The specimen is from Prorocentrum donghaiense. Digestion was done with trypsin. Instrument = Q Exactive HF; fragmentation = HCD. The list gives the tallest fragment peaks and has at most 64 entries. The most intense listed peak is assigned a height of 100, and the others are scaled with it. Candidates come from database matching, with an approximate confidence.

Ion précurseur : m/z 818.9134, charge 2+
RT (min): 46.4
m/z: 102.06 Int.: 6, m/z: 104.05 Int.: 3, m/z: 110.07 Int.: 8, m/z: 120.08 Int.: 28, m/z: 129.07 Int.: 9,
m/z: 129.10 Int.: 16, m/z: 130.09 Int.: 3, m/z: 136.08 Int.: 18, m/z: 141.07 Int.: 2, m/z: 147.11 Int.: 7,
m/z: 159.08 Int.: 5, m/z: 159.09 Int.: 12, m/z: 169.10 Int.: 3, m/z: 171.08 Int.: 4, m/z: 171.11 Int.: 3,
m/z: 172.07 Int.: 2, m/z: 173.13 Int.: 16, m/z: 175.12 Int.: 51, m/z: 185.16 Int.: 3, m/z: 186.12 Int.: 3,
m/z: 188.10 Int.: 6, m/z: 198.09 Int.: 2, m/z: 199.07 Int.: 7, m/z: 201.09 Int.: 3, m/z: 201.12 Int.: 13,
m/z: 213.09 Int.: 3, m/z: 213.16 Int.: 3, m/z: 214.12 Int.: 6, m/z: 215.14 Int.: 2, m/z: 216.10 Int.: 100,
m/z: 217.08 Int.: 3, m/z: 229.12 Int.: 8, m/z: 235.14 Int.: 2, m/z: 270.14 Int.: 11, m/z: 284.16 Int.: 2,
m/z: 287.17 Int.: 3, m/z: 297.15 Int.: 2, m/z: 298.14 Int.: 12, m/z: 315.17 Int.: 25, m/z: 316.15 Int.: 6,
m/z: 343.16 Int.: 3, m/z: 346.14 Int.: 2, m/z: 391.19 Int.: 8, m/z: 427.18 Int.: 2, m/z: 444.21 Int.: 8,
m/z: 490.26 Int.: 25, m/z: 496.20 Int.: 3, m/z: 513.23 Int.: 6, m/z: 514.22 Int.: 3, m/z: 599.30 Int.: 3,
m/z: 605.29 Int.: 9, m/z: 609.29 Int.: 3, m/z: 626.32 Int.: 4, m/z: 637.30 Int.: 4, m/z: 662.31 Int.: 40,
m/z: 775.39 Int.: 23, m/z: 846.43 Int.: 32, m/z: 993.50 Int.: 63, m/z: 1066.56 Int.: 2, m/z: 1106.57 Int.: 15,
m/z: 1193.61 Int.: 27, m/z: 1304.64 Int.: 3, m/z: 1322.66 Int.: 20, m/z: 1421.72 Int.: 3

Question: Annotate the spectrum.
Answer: y1+ 175.12 | y3+ 391.19 | y4+ 490.26 | y5+ 605.29 | y6+ 662.31 | y7+ 775.39 | y8+ 846.43 | y9+ 993.50 | y10+ 1106.57 | y11+ 1193.61 | y12+ 1322.66 | y13+ 1421.72 | b2+ 216.10 | b3+ 315.17 | b4+ 444.21 | y12-H2O+ 1304.64 | b2-H2O+ 198.09 | b2-NH3+ 199.07 | b3-H2O+ 297.15 | b3-NH3+ 298.14 | b4-NH3+ 427.18 | b5-H2O+ 513.23 | b5-NH3+ 514.22 | b6-H2O+ 626.32 | a2+ 188.10 | a3+ 287.17 | internal-IG 171.11 | internal-SI-CO 173.13 | internal-NV-CO 186.12 | internal-SI 201.12 | internal-NV 214.12 | internal-ES 217.08 | internal-VE 229.12 | internal-VES 316.15 | internal-NVE 343.16 | immonium E 102.06 | immonium F 120.08

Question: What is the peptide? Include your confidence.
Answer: TNVESIFAIGDVTDR
Estimated probability: 0.99